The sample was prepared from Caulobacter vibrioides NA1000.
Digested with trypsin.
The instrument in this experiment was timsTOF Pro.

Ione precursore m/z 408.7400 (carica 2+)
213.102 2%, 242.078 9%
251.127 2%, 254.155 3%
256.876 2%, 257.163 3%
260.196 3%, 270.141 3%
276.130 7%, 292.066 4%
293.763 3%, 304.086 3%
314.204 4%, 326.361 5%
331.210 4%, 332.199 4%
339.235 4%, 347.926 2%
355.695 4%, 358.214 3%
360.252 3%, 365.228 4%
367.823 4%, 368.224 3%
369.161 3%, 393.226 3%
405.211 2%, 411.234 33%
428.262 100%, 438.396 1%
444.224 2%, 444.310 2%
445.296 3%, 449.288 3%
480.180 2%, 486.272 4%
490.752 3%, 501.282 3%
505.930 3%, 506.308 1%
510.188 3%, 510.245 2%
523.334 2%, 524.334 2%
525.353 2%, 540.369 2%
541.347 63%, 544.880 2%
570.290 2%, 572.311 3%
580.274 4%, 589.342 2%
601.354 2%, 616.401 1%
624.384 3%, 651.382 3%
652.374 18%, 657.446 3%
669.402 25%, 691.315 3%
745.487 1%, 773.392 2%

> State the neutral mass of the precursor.
815.465 Da, where the mass equals 2 times (m/z − 1.00728).

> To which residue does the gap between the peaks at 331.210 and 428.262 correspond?
The residue mass of proline (P) is 97.053, which matches the gap of 97.052.

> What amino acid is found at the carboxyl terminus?
R = arginine.

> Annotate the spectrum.
331.210 y3
428.262 y4
541.347 y5
669.402 y6
486.272 b4
257.163 y2-17
411.234 y4-17
652.374 y6-17

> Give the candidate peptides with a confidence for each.
1. FQIPGVR, probability 99%

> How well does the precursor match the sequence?
By calculation the m/z is 408.7400, which means an error of +0.1 ppm.